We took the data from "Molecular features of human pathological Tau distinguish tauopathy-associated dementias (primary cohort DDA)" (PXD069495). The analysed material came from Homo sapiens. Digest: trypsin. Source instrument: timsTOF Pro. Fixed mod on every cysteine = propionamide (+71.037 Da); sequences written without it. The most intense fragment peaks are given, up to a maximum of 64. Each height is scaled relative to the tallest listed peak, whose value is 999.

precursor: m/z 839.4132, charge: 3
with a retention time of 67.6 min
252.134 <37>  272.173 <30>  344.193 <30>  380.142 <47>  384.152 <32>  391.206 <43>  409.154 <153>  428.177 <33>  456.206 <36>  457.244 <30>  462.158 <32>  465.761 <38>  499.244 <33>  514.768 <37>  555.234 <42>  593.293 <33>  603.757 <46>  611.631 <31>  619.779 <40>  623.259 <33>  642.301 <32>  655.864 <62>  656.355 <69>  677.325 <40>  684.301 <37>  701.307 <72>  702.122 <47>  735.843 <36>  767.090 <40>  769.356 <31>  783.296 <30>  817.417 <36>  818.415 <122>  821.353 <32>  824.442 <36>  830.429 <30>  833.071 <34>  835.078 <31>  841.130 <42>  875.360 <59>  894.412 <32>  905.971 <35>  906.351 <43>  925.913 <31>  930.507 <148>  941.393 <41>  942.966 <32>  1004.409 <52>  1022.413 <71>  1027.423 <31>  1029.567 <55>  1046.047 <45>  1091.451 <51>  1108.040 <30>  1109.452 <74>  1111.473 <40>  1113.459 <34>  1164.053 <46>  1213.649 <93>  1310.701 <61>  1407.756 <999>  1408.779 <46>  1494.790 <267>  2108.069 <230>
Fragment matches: {"b3": 409.15, "PGGTD internal": 428.18, "y8-NH3(2+)": 457.24, "y8(2+)": 465.76, "y12(2+)": 655.86, "y7": 817.42, "y8": 930.51, "b10-H2O": 1004.41, "b10": 1022.41, "y9": 1029.57, "b11-H2O": 1091.45, "b11": 1109.45, "y11": 1213.65, "y12": 1310.70, "y13": 1407.76, "y14": 1494.79, "y21": 2108.07}
Assignment: SFCPGGTDSVSPPPSVITQENLGR (0.90)
Chemical formula: C107H170N30O38S
Theoretical neutral mass: 2515.2013 Da
Share of listed intensity explained: 57%
Bond coverage: 8 of 23
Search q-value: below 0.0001
Source protein: (E3-independent) E2 ubiquitin-conjugating enzyme (UBE2O, Q9C0C9)
Measured neutral mass: 2515.218 Da